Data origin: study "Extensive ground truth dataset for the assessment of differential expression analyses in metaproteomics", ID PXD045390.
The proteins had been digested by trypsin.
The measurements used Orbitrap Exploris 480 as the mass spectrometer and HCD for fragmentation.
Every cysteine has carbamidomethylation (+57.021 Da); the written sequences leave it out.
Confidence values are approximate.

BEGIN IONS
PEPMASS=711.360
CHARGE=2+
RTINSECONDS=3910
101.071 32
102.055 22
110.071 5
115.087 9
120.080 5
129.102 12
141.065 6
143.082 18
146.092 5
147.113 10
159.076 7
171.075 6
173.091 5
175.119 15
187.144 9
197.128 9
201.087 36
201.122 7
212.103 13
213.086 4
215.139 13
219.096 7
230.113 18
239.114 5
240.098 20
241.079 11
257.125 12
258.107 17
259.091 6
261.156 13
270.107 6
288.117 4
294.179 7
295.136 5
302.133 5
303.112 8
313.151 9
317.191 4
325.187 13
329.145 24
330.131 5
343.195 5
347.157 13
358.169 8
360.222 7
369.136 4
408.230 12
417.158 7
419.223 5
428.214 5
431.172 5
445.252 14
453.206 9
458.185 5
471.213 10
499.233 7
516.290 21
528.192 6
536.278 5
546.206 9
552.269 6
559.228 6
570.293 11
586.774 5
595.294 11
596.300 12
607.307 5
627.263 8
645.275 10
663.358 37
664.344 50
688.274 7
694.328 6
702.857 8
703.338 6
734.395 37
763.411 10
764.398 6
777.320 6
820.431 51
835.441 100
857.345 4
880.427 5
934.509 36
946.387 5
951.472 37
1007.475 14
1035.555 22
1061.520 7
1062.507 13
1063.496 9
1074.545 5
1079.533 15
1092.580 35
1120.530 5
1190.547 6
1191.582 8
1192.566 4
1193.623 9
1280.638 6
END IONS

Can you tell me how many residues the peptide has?
Peptide length = 14 residues.

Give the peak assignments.
y1 = 147.113, y3 = 261.156, y4 = 408.230, y5 = 536.278, y7 = 664.344, y8 = 763.411, y9 = 820.431, y10 = 951.472, y11 = 1079.533, b2 = 215.139, b3 = 343.195, y1-H2O = 129.102, y11-NH3 = 1062.507, y12-NH3 = 1190.547, b2-H2O = 197.128, b3-H2O = 325.187, a2 = 187.144, p-NH3^2 = 702.857, int. GAQ = 257.125, immonium Q = 101.071, immonium F = 120.080

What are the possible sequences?
LTQQMGVGAQFGGK
Confidence in the match: 99%
Probable second peptide in the scan: AASTGTVTAFAGAAAR (2+, m/z 711.87): b2 = 143.082, y1 = 175.119, b3 = 230.113, y3 = 317.191, y5 = 445.252, y6 = 516.290, y7 = 663.358, y8 = 734.395, y9 = 835.441, y10 = 934.509, y11 = 1035.555, y12 = 1092.580, y13 = 1193.623